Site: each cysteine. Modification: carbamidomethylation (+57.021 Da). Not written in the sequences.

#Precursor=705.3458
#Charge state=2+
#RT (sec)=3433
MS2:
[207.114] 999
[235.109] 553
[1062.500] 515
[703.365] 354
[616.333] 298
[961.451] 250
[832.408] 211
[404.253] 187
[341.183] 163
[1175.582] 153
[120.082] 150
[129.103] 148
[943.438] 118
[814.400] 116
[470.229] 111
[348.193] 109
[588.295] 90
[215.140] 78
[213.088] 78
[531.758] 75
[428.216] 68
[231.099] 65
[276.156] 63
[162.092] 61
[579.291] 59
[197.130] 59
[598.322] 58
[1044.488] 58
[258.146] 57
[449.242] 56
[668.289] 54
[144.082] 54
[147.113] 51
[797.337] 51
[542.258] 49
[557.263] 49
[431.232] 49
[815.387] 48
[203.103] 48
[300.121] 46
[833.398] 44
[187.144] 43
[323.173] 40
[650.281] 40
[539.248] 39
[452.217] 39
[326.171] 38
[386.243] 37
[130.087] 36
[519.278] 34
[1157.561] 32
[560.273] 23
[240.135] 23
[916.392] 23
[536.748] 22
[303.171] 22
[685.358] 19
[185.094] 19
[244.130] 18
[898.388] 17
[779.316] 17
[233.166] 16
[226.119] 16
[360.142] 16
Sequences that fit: {"SFLTEESPDKEK": "99%"}
PTMs: none | Theoretical neutral mass: 1408.6722 Da | Precursor mass error: +3.4 ppm | Taxon: Homo sapiens | Precursor neutral mass: 1408.677 Da
Fragment matches:
ion	m/z
imm. F	120.082
y1-H2O	129.103
y1-NH3	130.087
y1	147.113
SP internal	185.094
LT-CO internal	187.144
LT-H2O internal	197.130
TE-CO internal	203.103
a2	207.114
PD internal	213.088
LT internal	215.140
TE internal	231.099
b2	235.109
DK internal	244.130
y2-H2O	258.146
y2	276.156
SPD internal	300.121
PDK internal	341.183
b3	348.193
TEE internal	360.142
y3-H2O	386.243
y3	404.253
SPDK internal	428.216
b4-H2O	431.232
b4	449.242
PDKE internal	470.229
y4	519.278
y9^2	531.758
b5-H2O	560.273
y10-H2O^2	579.291
y10^2	588.295
y5-H2O	598.322
y5	616.333
y6-H2O	685.358
y6	703.365
y7-H2O	814.400
y7-NH3	815.387
y7	832.408
y8-H2O	943.438
y8	961.451
y9-H2O	1044.488
y9	1062.500
y10	1175.582

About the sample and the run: Sample source (organism): Homo sapiens. Ion dissociation was performed by HCD.